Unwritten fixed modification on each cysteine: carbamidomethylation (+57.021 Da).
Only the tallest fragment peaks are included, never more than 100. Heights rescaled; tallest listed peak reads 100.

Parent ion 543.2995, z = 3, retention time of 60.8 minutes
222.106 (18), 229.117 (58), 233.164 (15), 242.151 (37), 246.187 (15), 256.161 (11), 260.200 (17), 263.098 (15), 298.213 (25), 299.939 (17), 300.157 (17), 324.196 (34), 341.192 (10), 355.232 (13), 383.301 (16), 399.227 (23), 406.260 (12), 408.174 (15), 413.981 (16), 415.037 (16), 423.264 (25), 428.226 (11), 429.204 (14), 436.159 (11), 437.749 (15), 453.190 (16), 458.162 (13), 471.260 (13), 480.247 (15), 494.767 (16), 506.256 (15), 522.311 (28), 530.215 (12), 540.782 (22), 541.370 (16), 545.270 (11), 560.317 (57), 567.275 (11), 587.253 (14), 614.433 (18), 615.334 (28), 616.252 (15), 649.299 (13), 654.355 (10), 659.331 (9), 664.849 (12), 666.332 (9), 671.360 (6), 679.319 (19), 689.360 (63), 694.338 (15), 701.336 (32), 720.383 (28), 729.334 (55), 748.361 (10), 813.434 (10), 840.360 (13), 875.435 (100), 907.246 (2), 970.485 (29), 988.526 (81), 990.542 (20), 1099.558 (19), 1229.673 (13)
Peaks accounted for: y2 (260.200); b3 (300.157); int. LQL (355.232); b4 (399.227); y3 (423.264); int. WEH (453.190); y7++ (494.767); y4 (560.317); y9++ (615.334); int. WEHY (616.252); y5-H2O (671.360); y5 (689.360); y11-H2O++ (720.383); y6 (875.435); y7 (988.526); y8-NH3 (1099.558); y9 (1229.673)
Possible sequences:
1. AVEVLQLWEHYLK (0.99)
Chemical formula: C78H118N18O20
Calculated monoisotopic mass: 1626.8770 Da
Precursor error: -0.2 ppm
Explained intensity: 39%
Bonds covered: 8 of 12

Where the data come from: The analysed material came from Arabidopsis thaliana. Sample conditions: extract: IgG bead affinity purification, in-gel tryptic digest. For digestion, trypsin was used. The spectra were recorded on maXis.